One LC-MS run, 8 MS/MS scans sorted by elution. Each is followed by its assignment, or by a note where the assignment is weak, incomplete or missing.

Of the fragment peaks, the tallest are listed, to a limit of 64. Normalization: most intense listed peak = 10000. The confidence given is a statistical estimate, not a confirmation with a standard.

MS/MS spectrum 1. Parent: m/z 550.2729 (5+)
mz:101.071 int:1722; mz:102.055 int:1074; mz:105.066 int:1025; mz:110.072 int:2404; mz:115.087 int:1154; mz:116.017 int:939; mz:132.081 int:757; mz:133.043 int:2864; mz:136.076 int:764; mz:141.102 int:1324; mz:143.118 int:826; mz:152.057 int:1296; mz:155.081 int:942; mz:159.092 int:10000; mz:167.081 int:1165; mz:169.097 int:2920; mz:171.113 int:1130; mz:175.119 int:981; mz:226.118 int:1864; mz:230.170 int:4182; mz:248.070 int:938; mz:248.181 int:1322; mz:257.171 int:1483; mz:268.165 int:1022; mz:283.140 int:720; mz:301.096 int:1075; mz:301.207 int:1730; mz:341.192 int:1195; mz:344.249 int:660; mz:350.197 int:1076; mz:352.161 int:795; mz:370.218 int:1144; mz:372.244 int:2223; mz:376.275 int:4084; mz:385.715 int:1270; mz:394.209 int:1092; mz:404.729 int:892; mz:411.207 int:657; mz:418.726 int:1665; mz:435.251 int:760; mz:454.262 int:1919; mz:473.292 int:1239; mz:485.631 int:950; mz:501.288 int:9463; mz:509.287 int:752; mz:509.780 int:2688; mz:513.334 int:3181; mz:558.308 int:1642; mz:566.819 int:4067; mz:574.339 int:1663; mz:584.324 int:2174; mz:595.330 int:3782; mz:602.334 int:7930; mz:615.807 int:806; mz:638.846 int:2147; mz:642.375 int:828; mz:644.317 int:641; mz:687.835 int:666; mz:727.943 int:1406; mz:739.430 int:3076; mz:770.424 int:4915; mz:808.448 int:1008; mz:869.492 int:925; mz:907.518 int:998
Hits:
#1 (tmt)-AAETPAVASC(cam)WSGPQVS(ph)PEHK(tmt), 0.99
Source protein: Serine/arginine repetitive matrix protein 2 (Srrm2, Q8BTI8)
Species: Mus musculus
Assignments: 376.275: y1, 513.334: y2, 257.171: y2 2+, 642.375: y3, 739.430: y4, 370.218: y4 2+, 615.807: y8 2+, 644.317: y9 2+, 687.835: y10 2+, 301.207: b1, 372.244: b2, 501.288: b3, 602.334: b4, 770.424: b6, 869.492: b7, 808.448: y5-H3PO4, 404.729: y5-H3PO4 2+, 907.518: y6-H3PO4, 454.262: y6-H3PO4 2+, 566.819: y8-H3PO4 2+, 595.330: y9-H3PO4 2+, 638.846: y10-H3PO4 2+, 584.324: b4-H2O, 344.249: a2, 473.292: a3, 574.339: a4, 141.102: int(PA-CO), 143.118: int(AV-CO), 155.081: int(GP), 169.097: int(PA), 171.113: int(AV), 226.118: int(PQ), 248.070: int(SC(cam)), 268.165: int(PAV), 283.140: int(GPQ), 101.071: immonium Q, 102.055: immonium E, 110.072: immonium H, 133.043: immonium C(cam), 159.092: immonium W, 230.170: cleaved tag

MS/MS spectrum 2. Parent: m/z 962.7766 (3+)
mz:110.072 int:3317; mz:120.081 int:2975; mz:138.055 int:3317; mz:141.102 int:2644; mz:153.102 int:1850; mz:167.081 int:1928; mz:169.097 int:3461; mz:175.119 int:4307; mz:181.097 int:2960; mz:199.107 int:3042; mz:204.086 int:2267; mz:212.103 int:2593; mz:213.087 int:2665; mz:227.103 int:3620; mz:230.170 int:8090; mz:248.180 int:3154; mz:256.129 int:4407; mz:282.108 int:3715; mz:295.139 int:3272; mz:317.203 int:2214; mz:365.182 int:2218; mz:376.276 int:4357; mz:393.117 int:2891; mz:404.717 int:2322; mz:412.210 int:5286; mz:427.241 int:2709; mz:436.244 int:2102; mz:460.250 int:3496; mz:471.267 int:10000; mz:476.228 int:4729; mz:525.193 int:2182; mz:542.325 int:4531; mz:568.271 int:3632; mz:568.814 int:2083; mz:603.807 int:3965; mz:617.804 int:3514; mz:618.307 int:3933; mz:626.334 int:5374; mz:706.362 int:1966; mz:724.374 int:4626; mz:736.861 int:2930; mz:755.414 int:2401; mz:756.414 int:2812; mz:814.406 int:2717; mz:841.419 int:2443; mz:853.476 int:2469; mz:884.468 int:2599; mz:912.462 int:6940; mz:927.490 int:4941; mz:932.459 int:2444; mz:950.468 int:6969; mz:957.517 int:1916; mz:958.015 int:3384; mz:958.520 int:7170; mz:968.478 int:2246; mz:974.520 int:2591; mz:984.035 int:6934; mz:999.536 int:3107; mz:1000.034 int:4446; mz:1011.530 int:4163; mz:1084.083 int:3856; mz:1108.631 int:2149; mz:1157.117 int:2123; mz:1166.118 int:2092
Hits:
#1 (tmt)-SRS(ph)PVDSPVPASMFAPEPSS(ph)PGAAR, 0.70
#2 (tmt)-SRS(ph)PVDSPVPASMFAPEPS(ph)SPGAAR, 0.20
Too few site-determining ions to place the modification firmly.
Source protein: GTP-binding protein 1 (Gtpbp1, O08582)
Species: Mus musculus
Assignments (best match): 175.119: y1, 471.267: y5, 317.203: b1, 476.228: b6 2+, 568.271: b8 2+, 617.804: b9 2+, 724.374: y8-H3PO4, 950.468: y10-H3PO4, 542.325: b3-H3PO4, 853.476: b6-H3PO4, 427.241: b6-H3PO4 2+, 568.814: b9-H3PO4 2+, 256.129: int(PAS), 393.117: int(S(ph)PGA), 120.081: immonium F, 230.170: cleaved tag, 618.307: b9 2+ isotope

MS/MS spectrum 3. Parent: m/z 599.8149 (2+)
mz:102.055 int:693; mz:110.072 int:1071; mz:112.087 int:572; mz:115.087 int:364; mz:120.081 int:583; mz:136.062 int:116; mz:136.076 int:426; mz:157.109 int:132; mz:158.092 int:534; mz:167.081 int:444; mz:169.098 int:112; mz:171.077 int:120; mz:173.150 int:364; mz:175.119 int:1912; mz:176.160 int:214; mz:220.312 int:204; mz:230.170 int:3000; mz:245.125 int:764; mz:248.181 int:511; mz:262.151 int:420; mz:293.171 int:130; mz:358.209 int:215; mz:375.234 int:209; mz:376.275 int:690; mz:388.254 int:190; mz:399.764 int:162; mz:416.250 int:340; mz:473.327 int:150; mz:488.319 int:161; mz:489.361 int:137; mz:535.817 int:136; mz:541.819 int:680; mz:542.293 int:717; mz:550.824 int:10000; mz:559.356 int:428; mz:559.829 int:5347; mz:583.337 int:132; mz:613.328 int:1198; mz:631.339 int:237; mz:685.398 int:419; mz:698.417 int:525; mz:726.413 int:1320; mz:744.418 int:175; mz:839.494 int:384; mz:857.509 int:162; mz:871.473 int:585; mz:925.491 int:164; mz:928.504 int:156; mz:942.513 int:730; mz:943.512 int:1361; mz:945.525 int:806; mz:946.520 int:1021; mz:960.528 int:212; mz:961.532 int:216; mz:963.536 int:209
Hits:
#1 (tmt)-WGS(ph)ALLSR, 0.99
Source protein: PEX5-related protein (Pex5l, Q8C437)
Species: Mus musculus
Assignments: 175.119: y1, 262.151: y2, 375.234: y3, 488.319: y4, 559.356: y5, 416.250: b1, 157.109: y1-H2O, 158.092: y1-NH3, 245.125: y2-NH3, 358.209: y3-NH3, 685.398: y7-H3PO4, 542.293: b3-H3PO4, 613.328: b4-H3PO4, 726.413: b5-H3PO4, 839.494: b6-H3PO4, 388.254: a1, 550.824: p-H3PO4 2+, 112.087: immonium R-NH3, 230.170: cleaved tag

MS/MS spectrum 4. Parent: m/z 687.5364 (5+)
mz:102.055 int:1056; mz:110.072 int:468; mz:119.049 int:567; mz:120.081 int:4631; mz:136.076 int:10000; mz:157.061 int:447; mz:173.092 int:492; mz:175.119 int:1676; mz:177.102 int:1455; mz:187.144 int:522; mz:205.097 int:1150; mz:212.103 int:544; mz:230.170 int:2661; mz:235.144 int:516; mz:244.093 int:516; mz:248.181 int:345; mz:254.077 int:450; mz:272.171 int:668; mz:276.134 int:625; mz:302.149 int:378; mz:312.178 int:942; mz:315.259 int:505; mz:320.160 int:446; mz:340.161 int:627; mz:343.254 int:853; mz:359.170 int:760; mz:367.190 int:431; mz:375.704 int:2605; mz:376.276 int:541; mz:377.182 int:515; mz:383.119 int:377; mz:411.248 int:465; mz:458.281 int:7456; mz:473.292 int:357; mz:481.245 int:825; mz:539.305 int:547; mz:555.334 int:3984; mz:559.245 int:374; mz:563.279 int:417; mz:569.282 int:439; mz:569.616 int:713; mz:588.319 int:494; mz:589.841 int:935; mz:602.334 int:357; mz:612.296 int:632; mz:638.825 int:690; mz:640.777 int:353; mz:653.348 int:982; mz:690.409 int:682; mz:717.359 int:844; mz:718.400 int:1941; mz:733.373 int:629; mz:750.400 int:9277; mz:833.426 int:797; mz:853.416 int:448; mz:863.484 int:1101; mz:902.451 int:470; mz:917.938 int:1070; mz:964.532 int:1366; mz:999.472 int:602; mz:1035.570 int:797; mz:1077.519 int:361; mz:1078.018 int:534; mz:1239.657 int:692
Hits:
#1 (tmt)-LDPYDS(ph)SEDDK(tmt)EYVGFATLPNQVHR, 0.75
#2 (tmt)-LDPYDSS(ph)EDDK(tmt)EYVGFATLPNQVHR, 0.20
Too few site-determining ions to place the modification firmly.
Source protein: Septin-4 (Septin4, P28661)
Species: Mus musculus
Assignments (best match): 175.119: y1, 312.178: y2, 411.248: y3, 539.305: y4, 653.348: y5, 750.400: y6, 375.704: y6 2+, 863.484: y7, 964.532: y8, 1035.570: y9, 1239.657: y11, 343.254: b1, 458.281: b2, 555.334: b3, 718.400: b4, 833.426: b5, 733.373: y6-NH3, 367.190: y6-NH3 2+, 902.451: b6-H3PO4, 853.416: b11-H3PO4 2+, 917.938: b12-H3PO4 2+, 999.472: b13-H3PO4 2+, 1077.519: b15-H3PO4 2+, 315.259: a1, 173.092: int(AT), 177.102: int(GF-CO), 205.097: int(GF), 212.103: int(PN), 276.134: int(GFA), 320.160: int(YVG), 340.161: int(PNQ), 377.182: int(GFAT), 473.292: int(DK(tmt)), 588.319: int(DDK(tmt)), 602.334: int(DK(tmt)E), 717.359: int(EDDK(tmt)), 102.055: immonium E, 110.072: immonium H, 120.081: immonium F, 136.076: immonium Y, 230.170: cleaved tag, 1078.018: b15-H3PO4 2+ isotope

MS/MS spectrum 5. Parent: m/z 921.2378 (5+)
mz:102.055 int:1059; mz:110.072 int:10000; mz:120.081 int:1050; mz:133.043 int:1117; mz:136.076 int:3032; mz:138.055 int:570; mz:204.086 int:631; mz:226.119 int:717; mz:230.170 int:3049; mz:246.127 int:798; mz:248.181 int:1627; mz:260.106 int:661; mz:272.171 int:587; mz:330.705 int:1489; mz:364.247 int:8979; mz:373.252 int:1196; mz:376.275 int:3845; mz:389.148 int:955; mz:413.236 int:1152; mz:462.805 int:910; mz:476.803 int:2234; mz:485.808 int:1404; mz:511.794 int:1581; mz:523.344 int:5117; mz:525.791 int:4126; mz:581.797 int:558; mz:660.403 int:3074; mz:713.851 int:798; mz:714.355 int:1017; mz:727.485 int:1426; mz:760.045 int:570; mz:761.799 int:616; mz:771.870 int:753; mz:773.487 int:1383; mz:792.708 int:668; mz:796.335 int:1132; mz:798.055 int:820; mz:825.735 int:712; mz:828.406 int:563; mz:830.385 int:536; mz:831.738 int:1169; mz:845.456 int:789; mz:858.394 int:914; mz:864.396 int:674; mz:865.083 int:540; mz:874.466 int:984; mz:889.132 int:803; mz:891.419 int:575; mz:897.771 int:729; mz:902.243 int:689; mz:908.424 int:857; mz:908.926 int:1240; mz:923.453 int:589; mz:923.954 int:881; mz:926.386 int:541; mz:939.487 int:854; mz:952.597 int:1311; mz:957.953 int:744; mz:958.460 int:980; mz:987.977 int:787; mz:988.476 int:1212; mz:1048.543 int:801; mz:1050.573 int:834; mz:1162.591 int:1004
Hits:
#1 (tmt)-AK(tmt)S(ph)PQPPVEEEDEHFDDTVVC(cam)LDTYNC(cam)DLHFK(tmt), 0.90
Source protein: Heterogeneous nuclear ribonucleoprotein U (Hnrnpu, Q8VEK3)
Species: Mus musculus
Assignments: 376.275: y1, 523.344: y2, 660.403: y3, 330.705: y3 2+, 773.487: y4, 1048.543: y6, 1162.591: y7, 581.797: y7 2+, 713.851: y9 2+, 413.236: b3 2+, 1050.573: b5, 525.791: b5 2+, 923.453: b12 2+, 987.977: b13 2+, 830.385: b17 3+, 727.485: b3-H3PO4, 364.247: b3-H3PO4 2+, 952.597: b5-H3PO4, 476.803: b5-H3PO4 2+, 874.466: b12-H3PO4 2+, 226.119: int(PQ), 260.106: int(VC(cam)), 389.148: int(C(cam)LD), 102.055: immonium E, 110.072: immonium H, 120.081: immonium F, 133.043: immonium C(cam), 136.076: immonium Y, 230.170: cleaved tag, 714.355: y9 2+ isotope, 923.954: b12 2+ isotope, 988.476: b13 2+ isotope

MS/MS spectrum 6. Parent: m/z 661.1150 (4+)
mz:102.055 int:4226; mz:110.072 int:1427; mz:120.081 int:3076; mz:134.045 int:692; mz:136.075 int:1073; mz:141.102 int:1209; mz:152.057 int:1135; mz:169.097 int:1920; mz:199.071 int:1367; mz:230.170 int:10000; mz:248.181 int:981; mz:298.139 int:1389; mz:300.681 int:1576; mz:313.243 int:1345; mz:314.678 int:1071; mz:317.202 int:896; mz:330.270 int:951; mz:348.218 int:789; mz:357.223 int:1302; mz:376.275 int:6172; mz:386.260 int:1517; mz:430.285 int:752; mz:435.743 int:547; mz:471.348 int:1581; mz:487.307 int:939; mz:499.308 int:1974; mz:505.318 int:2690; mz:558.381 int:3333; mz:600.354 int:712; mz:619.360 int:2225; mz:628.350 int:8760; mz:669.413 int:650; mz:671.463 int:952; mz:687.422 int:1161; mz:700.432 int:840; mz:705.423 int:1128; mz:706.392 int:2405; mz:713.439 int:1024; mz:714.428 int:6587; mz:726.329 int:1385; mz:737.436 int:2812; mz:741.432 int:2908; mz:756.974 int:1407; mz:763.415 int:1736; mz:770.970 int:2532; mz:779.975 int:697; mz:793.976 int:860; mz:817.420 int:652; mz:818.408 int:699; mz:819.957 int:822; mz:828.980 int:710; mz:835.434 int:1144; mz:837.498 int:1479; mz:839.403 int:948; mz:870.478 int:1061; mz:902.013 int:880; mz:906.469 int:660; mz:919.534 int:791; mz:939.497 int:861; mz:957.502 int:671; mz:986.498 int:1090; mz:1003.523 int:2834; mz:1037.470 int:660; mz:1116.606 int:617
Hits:
#1 (tmt)-SLS(ph)ELESLK(tmt)LPAESNEK(tmt), 0.99
Source protein: Oxysterol-binding protein 1 (Osbp, Q3B7Z2)
Species: Mus musculus
Assignments: 376.275: y1, 505.318: y2, 619.360: y3, 706.392: y4, 835.434: y5, 906.469: y6, 1003.523: y7, 1116.606: y8, 737.436: y9 2+, 793.976: y10 2+, 837.498: y11 2+, 902.013: y12 2+, 317.202: b1, 430.285: b2, 726.329: b4, 839.403: b5, 763.415: b9 2+, 819.957: b10 2+, 487.307: y2-H2O, 817.420: y5-H2O, 818.408: y5-NH3, 986.498: y7-NH3, 828.980: y11-NH3 2+, 499.308: b3-H3PO4, 628.350: b4-H3PO4, 741.432: b5-H3PO4, 870.478: b6-H3PO4, 957.502: b7-H3PO4, 1037.470: b7-H2O, 714.428: b9-H3PO4 2+, 770.970: b10-H3PO4 2+, 919.534: b13-H3PO4 2+, 141.102: int(PA-CO), 169.097: int(PA), 298.139: int(PAE), 471.348: int(LK(tmt)), 558.381: int(SLK(tmt)), 671.463: int(SLK(tmt)L), 687.422: int(ESLK(tmt)), 102.055: immonium E, 230.170: cleaved tag

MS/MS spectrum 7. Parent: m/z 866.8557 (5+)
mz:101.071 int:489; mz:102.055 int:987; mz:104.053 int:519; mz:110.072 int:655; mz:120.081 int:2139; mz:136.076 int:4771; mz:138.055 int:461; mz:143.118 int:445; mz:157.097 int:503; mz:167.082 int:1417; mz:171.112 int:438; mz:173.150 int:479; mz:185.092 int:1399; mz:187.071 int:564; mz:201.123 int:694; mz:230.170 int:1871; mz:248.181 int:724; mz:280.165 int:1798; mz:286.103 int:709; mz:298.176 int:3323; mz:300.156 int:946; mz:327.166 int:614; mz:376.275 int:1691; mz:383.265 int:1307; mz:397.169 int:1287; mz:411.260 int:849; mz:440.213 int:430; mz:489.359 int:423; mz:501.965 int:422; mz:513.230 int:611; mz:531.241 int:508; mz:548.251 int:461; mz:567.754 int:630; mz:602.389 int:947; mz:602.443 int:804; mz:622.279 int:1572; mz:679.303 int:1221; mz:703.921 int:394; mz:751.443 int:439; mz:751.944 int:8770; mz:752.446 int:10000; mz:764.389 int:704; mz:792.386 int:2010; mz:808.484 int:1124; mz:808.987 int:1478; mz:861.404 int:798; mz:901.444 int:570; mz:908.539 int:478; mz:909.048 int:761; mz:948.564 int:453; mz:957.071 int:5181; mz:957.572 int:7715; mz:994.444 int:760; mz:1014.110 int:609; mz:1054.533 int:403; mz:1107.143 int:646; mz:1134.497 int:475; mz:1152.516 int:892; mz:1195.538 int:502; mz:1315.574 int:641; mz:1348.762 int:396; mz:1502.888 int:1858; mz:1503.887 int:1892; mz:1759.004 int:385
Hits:
#1 (tmt)-S(ph)PQGLSDTGYSSDGISGSLGEIPSLIPSDEK(tmt)DLLK(tmt), 0.90
Source protein: Protein piccolo (Pclo, Q9QYX7)
Species: Mus musculus
Assignments: 376.275: y1, 489.359: y2, 602.443: y3, 602.389: y6 2+, 1502.888: y9, 751.944: y9 2+, 808.484: y10 2+, 908.539: y12 2+, 957.071: y13 2+, 397.169: b1, 622.279: b3, 679.303: b4, 792.386: b5, 994.444: b7, 1152.516: b9, 1315.574: b10, 948.564: y13-NH3 2+, 861.404: b6-H2O, 1054.533: b9-H3PO4, 1134.497: b9-H2O, 764.389: a5, 143.118: int(GL-CO), 157.097: int(PS-CO), 167.082: int(PS-H2O), 171.112: int(GL), 185.092: int(PS), 187.071: int(GE), 201.123: int(LS), 280.165: int(IPS-H2O), 298.176: int(IPS), 300.156: int(LGE), 411.260: int(IPSL), 901.444: int(PSDEK(tmt)D), 101.071: immonium Q, 102.055: immonium E, 136.076: immonium Y, 230.170: cleaved tag, 752.446: y9 2+ isotope, 808.987: y10 2+ isotope, 909.048: y12 2+ isotope, 957.572: y13 2+ isotope, 1503.887: y9 isotope

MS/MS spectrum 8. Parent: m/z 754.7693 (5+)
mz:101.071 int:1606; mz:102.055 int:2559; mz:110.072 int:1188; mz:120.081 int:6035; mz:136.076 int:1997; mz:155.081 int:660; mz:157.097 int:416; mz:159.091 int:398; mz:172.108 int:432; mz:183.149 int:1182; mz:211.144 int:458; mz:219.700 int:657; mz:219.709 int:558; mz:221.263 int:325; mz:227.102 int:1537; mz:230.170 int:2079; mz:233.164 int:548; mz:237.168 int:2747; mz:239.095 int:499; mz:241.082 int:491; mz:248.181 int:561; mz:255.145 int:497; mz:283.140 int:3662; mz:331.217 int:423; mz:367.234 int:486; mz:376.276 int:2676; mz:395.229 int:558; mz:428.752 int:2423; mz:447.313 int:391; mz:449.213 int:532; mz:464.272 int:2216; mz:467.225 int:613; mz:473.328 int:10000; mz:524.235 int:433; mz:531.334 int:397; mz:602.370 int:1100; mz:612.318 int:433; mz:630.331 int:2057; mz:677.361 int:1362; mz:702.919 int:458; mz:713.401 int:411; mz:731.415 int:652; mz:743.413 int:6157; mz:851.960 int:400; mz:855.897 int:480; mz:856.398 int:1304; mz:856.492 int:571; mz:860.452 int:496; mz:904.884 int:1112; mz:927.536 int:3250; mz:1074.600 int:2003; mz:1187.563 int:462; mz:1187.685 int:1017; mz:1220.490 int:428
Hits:
#1 (tmt)-TPDSLIAFIPGQPSPIPEVS(ph)EES(ph)EEEEPK(tmt), 0.45
#2 (tmt)-TPDSLIAFIPGQPS(ph)PIPEVSEES(ph)EEEEPK(tmt), 0.40
#3 (tmt)-TPDSLIAFIPGQPS(ph)PIPEVS(ph)EESEEEEPK(tmt), 0.15
Too few site-determining ions to place the modification firmly.
Source protein: 480-kDa ankyrinG (Ank3, W6PPR4)
Species: Mus musculus
Assignments (best match): 376.276: y1, 473.328: y2, 237.168: y2 2+, 602.370: y3, 731.415: y4, 860.452: y5, 331.217: b1, 630.331: b4, 743.413: b5, 856.492: b6, 927.536: b7, 1074.600: b8, 1187.685: b9, 713.401: y4-H2O, 1187.563: y8-H3PO4, 904.884: y13-H3PO4 2+, 612.318: b4-H2O, 155.081: int(PG), 183.149: int(IP-CO), 211.144: int(IP), 227.102: int(PE), 283.140: int(PGQ), 395.229: int(PSPI), 467.225: int(PGQPS), 101.071: immonium Q, 102.055: immonium E, 120.081: immonium F, 230.170: cleaved tag

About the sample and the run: Source organism: Mus musculus. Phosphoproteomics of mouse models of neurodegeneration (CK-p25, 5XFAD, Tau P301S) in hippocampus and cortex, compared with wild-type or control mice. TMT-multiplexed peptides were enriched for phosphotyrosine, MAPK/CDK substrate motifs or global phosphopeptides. Conditions of this sample: method: TMT labelled, phosphopeptide enrichment, LC-MS/MS. Cleaved with trypsin. Spectra were acquired by HCD fragmentation.